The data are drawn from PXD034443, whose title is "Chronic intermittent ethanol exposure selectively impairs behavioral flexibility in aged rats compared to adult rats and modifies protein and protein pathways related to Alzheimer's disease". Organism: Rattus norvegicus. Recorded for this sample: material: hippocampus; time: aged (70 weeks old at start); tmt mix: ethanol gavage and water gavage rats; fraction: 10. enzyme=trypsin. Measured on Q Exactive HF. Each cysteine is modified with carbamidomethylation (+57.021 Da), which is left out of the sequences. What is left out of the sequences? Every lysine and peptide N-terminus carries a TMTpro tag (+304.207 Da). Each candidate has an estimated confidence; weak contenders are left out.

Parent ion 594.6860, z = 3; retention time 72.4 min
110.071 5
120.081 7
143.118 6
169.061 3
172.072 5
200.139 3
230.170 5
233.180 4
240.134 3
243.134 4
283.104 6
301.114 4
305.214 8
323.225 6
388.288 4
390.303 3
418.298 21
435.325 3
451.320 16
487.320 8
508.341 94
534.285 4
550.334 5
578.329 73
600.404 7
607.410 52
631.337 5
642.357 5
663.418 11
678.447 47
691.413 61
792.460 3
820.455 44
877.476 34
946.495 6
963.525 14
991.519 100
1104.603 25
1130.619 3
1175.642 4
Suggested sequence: LCIEGNIAVGK - very high, 99%
Formula: C66[13C]14H138N16[15N]4O22S
Matched intensity: 88%
Bonds covered: 10 of 10
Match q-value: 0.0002
Precursor neutral mass: 1781.036 Da
Annotation:
b6 991.519
y2 508.341
b2 578.329
b3 691.413
y3 607.410
y4 678.447
b4 820.455
b5 877.476
b7 1104.603
b1 418.298
y1 451.320
a6 963.525
a3 663.418
whole tag 305.214
internal EGN-H2O 283.104
internal GN 172.072
a2 550.334
internal IE 243.134
internal EGN 301.114
b8 1175.642
a1 390.303
a4 792.460